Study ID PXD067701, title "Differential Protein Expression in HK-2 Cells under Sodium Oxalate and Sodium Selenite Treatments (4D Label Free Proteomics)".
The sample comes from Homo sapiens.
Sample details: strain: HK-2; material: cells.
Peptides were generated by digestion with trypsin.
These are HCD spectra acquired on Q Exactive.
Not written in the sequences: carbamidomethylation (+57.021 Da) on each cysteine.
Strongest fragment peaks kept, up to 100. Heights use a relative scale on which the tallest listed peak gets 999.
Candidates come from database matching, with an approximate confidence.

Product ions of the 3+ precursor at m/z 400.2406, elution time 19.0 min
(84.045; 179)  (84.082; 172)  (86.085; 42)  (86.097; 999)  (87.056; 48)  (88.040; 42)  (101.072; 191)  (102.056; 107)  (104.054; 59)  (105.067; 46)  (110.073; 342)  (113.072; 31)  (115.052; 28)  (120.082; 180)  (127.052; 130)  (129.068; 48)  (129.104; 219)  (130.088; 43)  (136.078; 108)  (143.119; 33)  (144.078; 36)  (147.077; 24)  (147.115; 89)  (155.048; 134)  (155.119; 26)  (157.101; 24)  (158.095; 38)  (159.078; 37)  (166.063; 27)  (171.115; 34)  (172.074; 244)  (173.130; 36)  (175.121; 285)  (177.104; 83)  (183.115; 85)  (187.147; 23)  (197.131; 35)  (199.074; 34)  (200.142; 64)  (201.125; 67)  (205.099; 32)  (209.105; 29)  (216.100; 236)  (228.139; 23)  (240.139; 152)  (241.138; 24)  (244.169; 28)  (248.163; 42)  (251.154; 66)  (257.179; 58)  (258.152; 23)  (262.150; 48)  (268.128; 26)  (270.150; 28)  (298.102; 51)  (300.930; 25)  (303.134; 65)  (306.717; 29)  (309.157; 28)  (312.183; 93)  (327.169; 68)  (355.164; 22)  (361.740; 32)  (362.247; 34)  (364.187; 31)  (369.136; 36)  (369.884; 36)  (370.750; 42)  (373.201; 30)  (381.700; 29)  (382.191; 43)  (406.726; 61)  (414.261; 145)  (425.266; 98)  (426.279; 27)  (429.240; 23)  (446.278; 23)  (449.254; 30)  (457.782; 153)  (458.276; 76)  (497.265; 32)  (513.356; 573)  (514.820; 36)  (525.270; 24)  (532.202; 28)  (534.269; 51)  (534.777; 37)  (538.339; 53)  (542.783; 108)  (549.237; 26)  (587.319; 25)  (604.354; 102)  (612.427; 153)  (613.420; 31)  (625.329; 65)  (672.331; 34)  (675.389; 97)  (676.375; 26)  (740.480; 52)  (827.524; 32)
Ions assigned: 175.12 is y1, 513.36 is y4, 257.18 is y4++, 612.43 is y5, 306.72 is y5++, 740.48 is y6, 370.75 is y6++, 827.52 is y7, 414.26 is y7++, 457.78 is y8++, 172.07 is b2, 158.10 is y1-NH3, 200.14 is y3-NH3++, 155.05 is b2-NH3, 268.13 is b3-NH3, 355.16 is b4-NH3, 144.08 is a2, 303.13 is internal-SSQ, 84.05 is imm Q-NH3, 84.08 is imm K-NH3, 86.10 is imm L/I, 87.06 is imm N, 101.07 is imm Q
Peptide candidates:
1. GNLSSQVPLKR [near certain]
PTMs: none
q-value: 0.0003
Residues the ladder does not order: G1-N2, P8-K10